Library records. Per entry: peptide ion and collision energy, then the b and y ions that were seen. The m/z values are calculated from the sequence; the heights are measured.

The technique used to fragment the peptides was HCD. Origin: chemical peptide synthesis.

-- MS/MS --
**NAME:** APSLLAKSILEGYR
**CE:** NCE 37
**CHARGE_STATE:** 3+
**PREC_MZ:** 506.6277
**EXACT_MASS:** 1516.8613
# mz	Abund	Ion
169.0972	217	b2
175.1190	200	y1
256.1292	87	b3
338.1823	30	y2
341.2183	51	b7++
369.2133	65	b4
395.2037	480	y3
482.2973	88	b5
483.2744	192	y8++
518.7929	103	y9++
524.2463	573	y4
553.3344	27	b6
575.3350	102	y10++
631.8770	72	y11++
637.3304	762	y5
675.3930	166	y12++
681.4294	14	b7
723.9194	26	y13++
750.4145	324	y6
768.4614	31	b8
837.4465	999	y7
965.5414	339	y8
1036.5786	383	y9
1149.6626	132	y10
1262.7467	11	y11

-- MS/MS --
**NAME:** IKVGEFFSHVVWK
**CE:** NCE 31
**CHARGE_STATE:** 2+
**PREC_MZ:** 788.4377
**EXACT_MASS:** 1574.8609
# mz	Abund	Ion
147.1128	476	y1
242.1863	717	b2
333.1921	999	y2
341.2547	361	b3
432.2605	137	y3
531.3289	112	y4
618.3140	157	y10++
667.8482	505	y11++
715.3850	131	b12++
731.8957	517	y12++
755.4199	339	y6
902.4883	146	y7
1049.5568	323	y8
1144.6150	202	b10
1235.6207	813	y10
1243.6833	461	b11
1334.6892	959	y11

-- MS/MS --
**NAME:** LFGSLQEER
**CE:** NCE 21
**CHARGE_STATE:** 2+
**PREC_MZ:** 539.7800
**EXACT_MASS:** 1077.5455
# mz	Abund	Ion
175.1190	51	y1
261.1598	366	b2
318.1812	67	b3
405.2133	47	b4
409.7038	44	y7++
433.2041	62	y3
483.2380	217	y8++
518.2973	20	b5
561.2627	113	y4
646.3559	32	b6
674.3468	63	y5
761.3788	86	y6
818.4003	999	y7
965.4687	105	y8

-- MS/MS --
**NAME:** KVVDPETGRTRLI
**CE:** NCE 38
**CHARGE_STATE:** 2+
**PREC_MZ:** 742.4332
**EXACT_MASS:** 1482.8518
# mz	Abund	Ion
228.1707	27	b2
327.2391	25	b3
401.2871	19	y3
408.7561	51	y7++
442.2660	71	b4
502.3347	26	y4
521.8038	999	y9++
628.8515	17	y11++
678.3857	16	y12++
816.5050	13	y7
1042.6003	95	y9
1239.6804	13	b11
1256.6957	15	y11

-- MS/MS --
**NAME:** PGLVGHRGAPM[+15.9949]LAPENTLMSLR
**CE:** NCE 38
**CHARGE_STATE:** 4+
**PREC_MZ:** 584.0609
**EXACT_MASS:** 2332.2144
# mz	Abund	Ion
155.0815	240	b2
175.1190	282	y1
268.1656	278	b3
282.4962	89	b9+++
288.2030	36	y2
314.8471	105	b10+++
363.8589	321	b11+++
367.2340	51	b4
375.2350	255	y3
423.2407	662	b9++
471.7670	180	b10++
506.2755	833	y4
530.7764	74	y9++
545.2847	999	b11++
601.8268	306	b12++
619.3596	306	y5
637.3453	302	b13++
720.4073	167	y6
750.3930	46	b15++
834.4502	173	y7
845.4741	134	b9
963.4928	89	y8
1060.5455	432	y9
1273.6833	99	b13

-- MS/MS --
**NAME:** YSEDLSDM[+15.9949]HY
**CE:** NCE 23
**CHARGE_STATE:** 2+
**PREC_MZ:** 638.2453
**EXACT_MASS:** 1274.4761
# mz	Abund	Ion
182.0812	188	y1
251.1026	542	b2
466.1755	173	y3
495.1722	306	b4
513.1977	160	y8++
547.7084	67	b9++
556.7137	82	y9++
581.2025	269	y4
608.2562	100	b5
668.2344	999	y5
781.3185	372	y6
896.3455	589	y7
1025.3881	941	y8
1094.4095	98	b9
1112.4200	778	y9

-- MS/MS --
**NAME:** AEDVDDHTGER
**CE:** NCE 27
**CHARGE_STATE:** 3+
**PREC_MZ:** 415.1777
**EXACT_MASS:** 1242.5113
# mz	Abund	Ion
175.1190	92	y1
201.0870	246	b2
300.1484	108	y5++
357.6619	95	y6++
361.1830	123	y3
415.1754	375	y7++
462.2307	214	y4
464.7096	296	y8++
522.2231	999	y9++
586.7444	209	y10++
599.2896	110	y5
714.3165	83	y6
829.3435	229	y7

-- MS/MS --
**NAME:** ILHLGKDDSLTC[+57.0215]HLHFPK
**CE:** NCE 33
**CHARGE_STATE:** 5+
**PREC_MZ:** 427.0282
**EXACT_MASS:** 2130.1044
# mz	Abund	Ion
147.1128	397	y1
227.1754	87	b2
244.1656	999	y2
264.6501	53	y4++
364.2343	390	b3
389.7216	98	y6++
391.2340	290	y3
469.7369	172	y7++
490.2640	77	b9++
490.5663	57	y12+++
520.2607	391	y8++
528.2929	180	y4
535.2802	75	b14+++
576.8028	66	y9++
589.9664	113	y15+++
620.3188	67	y10++
641.3770	133	y5
735.3457	112	y12++
778.4359	127	y6
827.9039	70	y14++

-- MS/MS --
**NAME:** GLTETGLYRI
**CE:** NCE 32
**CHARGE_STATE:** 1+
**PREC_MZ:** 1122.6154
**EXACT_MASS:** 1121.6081
# mz	Abund	Ion
272.1605	165	b3
288.2030	104	y2
401.2031	103	b4
451.2664	112	y3
502.2508	133	b5
559.2722	214	b6
621.3719	140	y5
672.3563	205	b7
722.4196	999	y6
835.4196	83	b8
851.4622	70	y7
952.5098	57	y8
991.5208	477	b9
1065.5939	60	y9

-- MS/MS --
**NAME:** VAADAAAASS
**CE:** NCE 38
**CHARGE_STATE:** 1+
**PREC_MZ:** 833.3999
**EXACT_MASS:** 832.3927
# mz	Abund	Ion
106.0499	16	y1
171.1128	877	b2
193.0819	183	y2
242.1499	854	b3
264.1190	40	y3
335.1561	14	y4
357.1768	999	b4
406.1932	9	y5
428.2140	780	b5
499.2511	542	b6
570.2882	144	b7
641.3253	12	b8